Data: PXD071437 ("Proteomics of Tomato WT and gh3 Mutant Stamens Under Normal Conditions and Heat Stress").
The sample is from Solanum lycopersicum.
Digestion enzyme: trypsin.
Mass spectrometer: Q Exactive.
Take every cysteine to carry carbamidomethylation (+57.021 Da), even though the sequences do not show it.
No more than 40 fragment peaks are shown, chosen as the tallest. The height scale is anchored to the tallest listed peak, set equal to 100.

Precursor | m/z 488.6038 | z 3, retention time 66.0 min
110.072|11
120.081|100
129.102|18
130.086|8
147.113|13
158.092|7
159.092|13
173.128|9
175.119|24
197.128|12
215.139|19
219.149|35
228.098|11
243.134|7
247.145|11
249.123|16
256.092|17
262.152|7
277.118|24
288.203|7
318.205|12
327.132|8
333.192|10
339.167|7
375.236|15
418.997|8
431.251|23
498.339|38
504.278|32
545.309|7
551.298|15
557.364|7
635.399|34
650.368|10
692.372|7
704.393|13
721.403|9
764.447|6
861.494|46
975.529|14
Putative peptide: VFEINPEHPIIR (prob. 99%)
Monoisotopic mass: 1462.7932 Da
Bond coverage: 8 of 11
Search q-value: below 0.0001
Protein's organism: Solanum lycopersicum
Order taken from the database: V1-F2, E3-I4, P9-I10
Peaks accounted for: imm F = 120.081 | y7 = 861.494 | y4 = 498.339 | a2 = 219.149 | y5 = 635.399 | y1 = 175.119 | int(FE) = 277.118 | y7^2+ = 431.251 | int(EI-CO) = 215.139 | int(FE-CO) = 249.123 | y8 = 975.529 | y5^2+ = 318.205 | imm H = 110.072 | b2 = 247.145 | int(EI) = 243.134 | y1-NH3 = 158.092 | y2 = 288.203 | y6 = 764.447